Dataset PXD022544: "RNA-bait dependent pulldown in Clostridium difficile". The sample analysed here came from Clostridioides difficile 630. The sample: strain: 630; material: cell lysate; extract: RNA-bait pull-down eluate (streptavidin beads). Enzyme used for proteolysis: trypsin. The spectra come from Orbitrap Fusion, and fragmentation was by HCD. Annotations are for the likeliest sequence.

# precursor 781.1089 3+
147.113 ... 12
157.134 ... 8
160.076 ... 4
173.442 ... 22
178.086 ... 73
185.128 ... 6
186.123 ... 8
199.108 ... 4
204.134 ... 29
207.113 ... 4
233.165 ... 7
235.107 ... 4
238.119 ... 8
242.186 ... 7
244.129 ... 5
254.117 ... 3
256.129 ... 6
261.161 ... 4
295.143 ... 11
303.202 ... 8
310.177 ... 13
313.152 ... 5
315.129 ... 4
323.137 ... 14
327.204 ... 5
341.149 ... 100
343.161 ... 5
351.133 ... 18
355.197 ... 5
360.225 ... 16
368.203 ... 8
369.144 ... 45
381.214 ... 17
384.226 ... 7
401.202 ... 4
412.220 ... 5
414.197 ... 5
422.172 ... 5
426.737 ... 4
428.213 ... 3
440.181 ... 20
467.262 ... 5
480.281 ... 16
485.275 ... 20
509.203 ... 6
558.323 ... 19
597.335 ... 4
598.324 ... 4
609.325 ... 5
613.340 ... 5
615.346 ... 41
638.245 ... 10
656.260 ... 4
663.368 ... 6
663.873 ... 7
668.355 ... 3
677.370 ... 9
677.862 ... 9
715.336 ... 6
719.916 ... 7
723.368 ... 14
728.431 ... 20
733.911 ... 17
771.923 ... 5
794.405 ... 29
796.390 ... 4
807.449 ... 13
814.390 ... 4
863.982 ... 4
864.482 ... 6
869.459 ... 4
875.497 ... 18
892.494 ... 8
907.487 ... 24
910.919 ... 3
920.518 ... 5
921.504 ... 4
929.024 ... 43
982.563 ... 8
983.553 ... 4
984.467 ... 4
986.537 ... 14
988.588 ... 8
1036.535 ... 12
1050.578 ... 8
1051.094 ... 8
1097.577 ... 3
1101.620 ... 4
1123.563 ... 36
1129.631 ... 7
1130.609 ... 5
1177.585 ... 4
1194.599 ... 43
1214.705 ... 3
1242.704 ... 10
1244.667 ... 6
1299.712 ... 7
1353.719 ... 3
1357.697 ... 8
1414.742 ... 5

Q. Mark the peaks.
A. 147.113 is y1 +K, 204.134 is y2 +G, 303.202 is y3 +V, 360.225 is y4 +G, 558.323 is y6 +PT, 615.346 is y7 +G, 728.431 is y8 +L, 875.497 is y9 +F, 988.588 is y10 +L, 929.024 is y18^2+, 986.537 is y19^2+ +D, 1050.578 is y20^2+ +K, 485.275 is b5, 426.737 is b8^2+ +PNR, 1353.719 is b13, 677.370 is b13^2+, 733.911 is b14^2+ +L, 807.449 is b15^2+ +F, 863.982 is b16^2+ +L, 892.494 is b17^2+ +G, 186.123 is y2-H2O, 597.335 is y7-H2O, 598.324 is y7-NH3, 920.518 is y18-NH3^2+, 467.262 is b5-H2O, 1101.620 is b11-H2O, 668.355 is b13-H2O^2+, 238.119 is internal GPT-H2O, 256.129 is internal GPT, 313.152 is internal GPTG, 355.197 is internal PIGS, 368.203 is internal PNR, 412.220 is internal PTGVG, 864.482 is b16^2+ isotope

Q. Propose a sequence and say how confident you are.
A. AGLKDPNRPIGSFLFLGPTGVGK
Match probability: 99%